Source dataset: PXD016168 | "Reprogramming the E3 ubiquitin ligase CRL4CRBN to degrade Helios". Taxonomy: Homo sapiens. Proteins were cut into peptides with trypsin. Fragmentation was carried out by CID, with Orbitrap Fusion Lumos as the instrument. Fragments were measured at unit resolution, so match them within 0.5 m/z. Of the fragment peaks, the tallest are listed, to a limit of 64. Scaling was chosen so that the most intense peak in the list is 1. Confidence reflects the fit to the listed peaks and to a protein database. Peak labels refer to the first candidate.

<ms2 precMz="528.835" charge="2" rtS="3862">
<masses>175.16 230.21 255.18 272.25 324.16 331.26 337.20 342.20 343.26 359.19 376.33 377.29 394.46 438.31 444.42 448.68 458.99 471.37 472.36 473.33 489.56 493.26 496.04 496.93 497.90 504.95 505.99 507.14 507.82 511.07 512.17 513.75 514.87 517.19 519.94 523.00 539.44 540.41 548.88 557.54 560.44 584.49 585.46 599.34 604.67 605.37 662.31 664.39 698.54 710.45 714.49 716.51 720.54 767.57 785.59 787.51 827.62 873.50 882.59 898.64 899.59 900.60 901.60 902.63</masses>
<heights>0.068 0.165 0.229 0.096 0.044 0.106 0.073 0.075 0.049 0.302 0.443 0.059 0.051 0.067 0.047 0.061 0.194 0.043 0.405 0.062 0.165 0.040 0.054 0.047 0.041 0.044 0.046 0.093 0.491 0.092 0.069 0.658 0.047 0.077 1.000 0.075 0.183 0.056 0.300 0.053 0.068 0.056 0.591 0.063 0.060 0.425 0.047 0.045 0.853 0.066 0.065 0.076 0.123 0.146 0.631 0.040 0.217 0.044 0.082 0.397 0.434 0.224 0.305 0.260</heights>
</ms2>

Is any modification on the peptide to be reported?
Affirmative: a TMT 6/10/11-plex tag on the N-terminus.

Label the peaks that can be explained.
175.16 is y1, 272.25 is y2, 698.54 is y6, 785.59 is b5, 882.59 is b6, 255.18 is y2-NH3, 342.20 is y3-NH3, 767.57 is b5-H2O, 331.26 is a1, 444.42 is a2, 557.54 is a3, 359.19 is y3 or b1, 472.36 is y4 or b2, 585.46 is y5 or b3, 519.94 is precursor-H2O^2

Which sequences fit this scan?
- (tmt)-ELILSPR (prob. 0.95)

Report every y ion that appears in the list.
y1, y2 and y6.

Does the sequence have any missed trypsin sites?
None present.